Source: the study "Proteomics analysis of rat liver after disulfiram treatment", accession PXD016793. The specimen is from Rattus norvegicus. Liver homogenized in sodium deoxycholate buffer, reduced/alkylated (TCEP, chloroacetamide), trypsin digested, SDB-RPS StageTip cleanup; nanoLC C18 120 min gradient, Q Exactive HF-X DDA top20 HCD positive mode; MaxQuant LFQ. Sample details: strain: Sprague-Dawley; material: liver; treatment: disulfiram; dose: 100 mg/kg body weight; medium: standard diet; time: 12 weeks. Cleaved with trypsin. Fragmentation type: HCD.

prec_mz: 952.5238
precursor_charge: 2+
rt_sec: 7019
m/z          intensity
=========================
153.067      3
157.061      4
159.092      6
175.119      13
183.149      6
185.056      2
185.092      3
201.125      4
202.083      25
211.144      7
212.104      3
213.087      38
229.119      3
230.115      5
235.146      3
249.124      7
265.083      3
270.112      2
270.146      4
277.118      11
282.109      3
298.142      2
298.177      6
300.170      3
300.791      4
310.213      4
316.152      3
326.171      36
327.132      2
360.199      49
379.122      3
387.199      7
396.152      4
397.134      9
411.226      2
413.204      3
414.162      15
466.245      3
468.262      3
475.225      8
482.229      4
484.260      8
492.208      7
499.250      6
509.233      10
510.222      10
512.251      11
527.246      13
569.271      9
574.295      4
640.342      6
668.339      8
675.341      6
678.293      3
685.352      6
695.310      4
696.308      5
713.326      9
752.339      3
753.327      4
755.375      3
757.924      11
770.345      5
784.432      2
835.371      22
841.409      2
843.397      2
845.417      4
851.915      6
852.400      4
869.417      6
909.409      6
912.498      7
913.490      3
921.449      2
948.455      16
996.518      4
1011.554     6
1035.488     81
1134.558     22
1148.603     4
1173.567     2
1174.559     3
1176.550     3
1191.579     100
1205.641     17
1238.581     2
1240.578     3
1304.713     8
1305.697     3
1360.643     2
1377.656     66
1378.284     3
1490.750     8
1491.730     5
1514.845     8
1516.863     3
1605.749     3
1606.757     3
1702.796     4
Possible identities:
  EFLPIVGHVQVAQVPDR | 85%
Molecular formula: C87H138N24O24; Mass error: +0.8 ppm; Bonds covered: 11 of 16; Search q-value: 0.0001; Neutral mass: 1903.033 Da
Identified fragments: {"175.119": "y1", "387.199": "y3", "685.352": "y6", "784.432": "y7", "912.498": "y8", "1011.554": "y9", "1148.603": "y10", "1205.641": "y11", "1304.713": "y12", "1514.845": "y14", "757.924": "y14++", "277.118": "b2", "468.262": "y4-H2O", "668.339": "y6-NH3", "249.124": "a2"}